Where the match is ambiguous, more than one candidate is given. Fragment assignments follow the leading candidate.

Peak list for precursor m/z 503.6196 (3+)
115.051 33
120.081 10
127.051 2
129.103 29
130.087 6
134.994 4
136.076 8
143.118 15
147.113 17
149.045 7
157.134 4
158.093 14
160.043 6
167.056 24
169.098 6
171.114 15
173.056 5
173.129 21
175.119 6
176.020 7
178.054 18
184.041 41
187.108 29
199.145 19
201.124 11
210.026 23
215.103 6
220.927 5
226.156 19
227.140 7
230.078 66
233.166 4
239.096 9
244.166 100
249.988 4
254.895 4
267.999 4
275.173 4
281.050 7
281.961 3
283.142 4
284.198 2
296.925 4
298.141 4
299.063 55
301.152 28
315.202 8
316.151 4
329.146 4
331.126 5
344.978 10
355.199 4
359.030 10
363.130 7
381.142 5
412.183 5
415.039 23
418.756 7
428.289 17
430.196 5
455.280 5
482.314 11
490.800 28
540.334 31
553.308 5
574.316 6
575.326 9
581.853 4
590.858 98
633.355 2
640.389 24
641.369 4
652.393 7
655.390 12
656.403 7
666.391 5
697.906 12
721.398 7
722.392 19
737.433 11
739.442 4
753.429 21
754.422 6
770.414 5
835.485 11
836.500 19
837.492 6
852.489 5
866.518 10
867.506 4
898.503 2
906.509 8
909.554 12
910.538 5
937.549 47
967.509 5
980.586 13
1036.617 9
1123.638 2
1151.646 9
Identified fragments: 244.166 y2+, 590.858 y11++, 230.078 b3+, 115.051 b2+, 540.334 y10++, 129.103 y1-H2O+, 490.800 y9++, 301.152 a4+, 640.389 y12++, 226.156 y2-H2O+, 428.289 y4+, 147.113 y1+, 980.586 y9+, 697.906 y13++, 909.554 y8+, 315.202 y3+, 227.140 y2-NH3+, 130.087 y1-NH3+, 412.183 b5-H2O+, 455.280 y8++, 430.196 b5+, 581.853 y11-H2O++, 298.141 internal DVT-H2O, 316.151 internal DVT, 329.146 b4+, 284.198 internal VAL
Peptide: GGDVTVALRPDLAPK
ID confidence: 99%
Next best: none in contention
Molecular formula: C66H113N19O21 | Theoretical neutral mass: 1507.8358 Da | Precursor mass error: +0.7 ppm | Share of listed intensity explained: 43% | Observed mass: 1507.837 Da

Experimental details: Proteins were cut into peptides with trypsin. Instrument used: Q Exactive.